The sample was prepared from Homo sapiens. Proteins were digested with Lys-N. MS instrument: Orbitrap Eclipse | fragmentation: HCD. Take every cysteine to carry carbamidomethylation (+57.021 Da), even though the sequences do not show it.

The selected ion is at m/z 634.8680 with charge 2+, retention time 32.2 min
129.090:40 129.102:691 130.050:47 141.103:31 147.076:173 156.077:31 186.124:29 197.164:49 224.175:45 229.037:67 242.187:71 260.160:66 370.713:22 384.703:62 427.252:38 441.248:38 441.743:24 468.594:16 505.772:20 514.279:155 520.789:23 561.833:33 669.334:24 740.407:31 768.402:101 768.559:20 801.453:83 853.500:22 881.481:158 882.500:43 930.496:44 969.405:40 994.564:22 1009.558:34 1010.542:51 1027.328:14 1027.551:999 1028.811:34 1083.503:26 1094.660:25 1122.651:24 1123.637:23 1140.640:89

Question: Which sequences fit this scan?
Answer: KLPETRGQVLQ
Posterior probability: 98%

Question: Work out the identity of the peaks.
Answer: y1 147.076, y2 260.160, y7 801.453, y8 930.496, y9 1027.551, y9 2+ 514.279, y10 1140.640, b2 242.187, b10 1122.651, b10 2+ 561.833, y1-NH3 130.050, y9-NH3 2+ 505.772, b2-H2O 224.175, a10 1094.660, internal PETRGQ 669.334

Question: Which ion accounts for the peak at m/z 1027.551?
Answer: You are looking at y9 at m/z 1027.551, which corresponds to the last 9 residues (PETRGQVLQ), charge 1+.

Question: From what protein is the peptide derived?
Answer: Synaptic vesicle glycoprotein 2A (SV2A, Q7L0J3), residues 732 to 742.

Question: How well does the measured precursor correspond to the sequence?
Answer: Calculated m/z 634.8697 implies an error of -2.7 ppm.

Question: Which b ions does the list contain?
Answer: b2 and b10.